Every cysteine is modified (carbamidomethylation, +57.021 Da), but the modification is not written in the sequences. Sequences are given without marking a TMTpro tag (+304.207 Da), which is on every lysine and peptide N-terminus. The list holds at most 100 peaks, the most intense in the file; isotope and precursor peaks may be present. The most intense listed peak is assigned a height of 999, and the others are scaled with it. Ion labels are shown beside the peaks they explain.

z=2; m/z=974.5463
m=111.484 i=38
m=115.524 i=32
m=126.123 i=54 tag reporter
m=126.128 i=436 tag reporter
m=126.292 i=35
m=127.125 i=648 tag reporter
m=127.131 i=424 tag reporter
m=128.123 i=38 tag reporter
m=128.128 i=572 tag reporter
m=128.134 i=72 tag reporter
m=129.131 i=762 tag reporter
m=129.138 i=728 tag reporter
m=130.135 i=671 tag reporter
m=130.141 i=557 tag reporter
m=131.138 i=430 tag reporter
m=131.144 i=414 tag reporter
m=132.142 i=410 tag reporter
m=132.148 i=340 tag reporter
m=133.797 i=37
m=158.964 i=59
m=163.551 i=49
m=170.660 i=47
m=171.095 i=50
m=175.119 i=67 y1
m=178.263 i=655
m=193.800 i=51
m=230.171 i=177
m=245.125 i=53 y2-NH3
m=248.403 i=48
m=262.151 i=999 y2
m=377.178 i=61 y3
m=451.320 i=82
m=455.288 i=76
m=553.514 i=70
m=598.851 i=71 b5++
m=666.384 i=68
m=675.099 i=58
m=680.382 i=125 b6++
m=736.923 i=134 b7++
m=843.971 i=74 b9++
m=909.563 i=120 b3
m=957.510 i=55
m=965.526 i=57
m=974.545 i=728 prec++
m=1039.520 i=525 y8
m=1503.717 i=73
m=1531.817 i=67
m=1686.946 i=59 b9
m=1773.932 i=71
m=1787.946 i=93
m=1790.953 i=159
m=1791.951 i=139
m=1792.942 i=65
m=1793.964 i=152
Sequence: KGDTWYLVDSR
Confidence: 99%
Next best: none close
Mods: only the fixed ones; Elemental formula: C76[13C]14H140N18[15N]4O25; Calculated monoisotopic mass: 1947.0711 Da; Source protein: Ubiquitin carboxyl-terminal hydrolase 15 (Usp15, Q8R5H1); Position in protein: 26-36; Species: Mus musculus; Precursor neutral mass: 1947.078 Da; Order not fixed by the main ion series: K1-D3, T4-W5

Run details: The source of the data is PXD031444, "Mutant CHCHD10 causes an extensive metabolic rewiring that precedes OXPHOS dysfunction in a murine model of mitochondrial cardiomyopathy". The biological source of the sample is Mus musculus. Recorded for this sample: material: heart. Protein digestion was performed with trypsin. The peptide ions were fragmented by HCD; the mass spectrometer was Orbitrap Fusion Lumos.